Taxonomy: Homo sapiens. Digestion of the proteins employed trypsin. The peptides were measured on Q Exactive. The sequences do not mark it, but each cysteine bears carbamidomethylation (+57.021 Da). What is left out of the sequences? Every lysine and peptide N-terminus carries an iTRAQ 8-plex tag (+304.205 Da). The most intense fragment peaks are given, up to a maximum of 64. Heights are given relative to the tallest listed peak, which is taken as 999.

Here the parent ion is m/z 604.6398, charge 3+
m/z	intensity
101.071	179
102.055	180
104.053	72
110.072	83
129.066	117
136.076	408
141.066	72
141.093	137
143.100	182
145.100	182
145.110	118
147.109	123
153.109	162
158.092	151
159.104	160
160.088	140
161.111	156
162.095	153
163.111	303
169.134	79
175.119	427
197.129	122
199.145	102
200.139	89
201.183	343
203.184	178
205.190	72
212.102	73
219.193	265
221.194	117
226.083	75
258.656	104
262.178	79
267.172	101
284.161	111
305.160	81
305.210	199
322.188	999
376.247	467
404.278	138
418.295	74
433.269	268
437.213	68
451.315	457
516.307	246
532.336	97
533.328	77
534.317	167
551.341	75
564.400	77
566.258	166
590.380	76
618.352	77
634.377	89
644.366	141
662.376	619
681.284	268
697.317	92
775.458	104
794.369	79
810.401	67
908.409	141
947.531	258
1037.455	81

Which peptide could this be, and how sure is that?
{"AGTQIENIDEDFR": "very strong"}

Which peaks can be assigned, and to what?
imm Q (101.071) | imm E (102.055) | y1-NH3 (158.092) | y1 (175.119) | y2-NH3 (305.160) | intact tag (305.210) | y2 (322.188) | b1 (376.247) | b2 (433.269) | y3 (437.213) | b3-H2O (516.307) | b3 (534.317) | y4 (566.258) | a4 (634.377) | b4-H2O (644.366) | b4 (662.376) | y5 (681.284) | b5 (775.458) | y6 (794.369) | y7 (908.409) | y8 (1037.455)

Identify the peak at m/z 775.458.
mz=775.458; ion=b5; description=the first 5 residues (AGTQI), charge 1+

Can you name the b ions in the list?
b1, b2, b3, b4 and b5.